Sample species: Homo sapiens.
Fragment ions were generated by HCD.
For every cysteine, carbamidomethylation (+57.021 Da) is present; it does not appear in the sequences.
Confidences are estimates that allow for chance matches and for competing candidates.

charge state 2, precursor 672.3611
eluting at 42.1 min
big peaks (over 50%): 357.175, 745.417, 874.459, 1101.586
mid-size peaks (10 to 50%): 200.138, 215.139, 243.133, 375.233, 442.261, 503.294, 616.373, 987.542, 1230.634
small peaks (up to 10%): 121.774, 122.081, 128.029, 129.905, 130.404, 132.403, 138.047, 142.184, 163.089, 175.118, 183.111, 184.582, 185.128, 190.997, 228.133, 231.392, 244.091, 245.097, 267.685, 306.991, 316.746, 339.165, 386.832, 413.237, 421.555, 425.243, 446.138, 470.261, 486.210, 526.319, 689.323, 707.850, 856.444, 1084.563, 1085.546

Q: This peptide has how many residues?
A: 11 residues.

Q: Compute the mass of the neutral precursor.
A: With 1.00728 as the proton mass, (m/z − 1.00728) × 2 = 1342.708 Da.

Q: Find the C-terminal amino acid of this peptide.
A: R (arginine).

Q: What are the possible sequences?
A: IENLEELQSLR
Assignment confidence: very strong, 99%

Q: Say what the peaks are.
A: 175.118 (y1) | 375.233 (y3) | 503.294 (y4) | 616.373 (y5) | 745.417 (y6) | 874.459 (y7) | 987.542 (y8) | 1101.586 (y9) | 1230.634 (y10) | 243.133 (b2) | 357.175 (b3) | 470.261 (b4) | 856.444 (y7-H2O) | 1084.563 (y9-NH3) | 339.165 (b3-H2O) | 215.139 (a2) | 442.261 (a4) | 200.138 (internal NL-CO) | 228.133 (internal NL) | 244.091 (internal EN)

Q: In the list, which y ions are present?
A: y1, y3, y4, y5, y6, y7, y8, y9 and y10.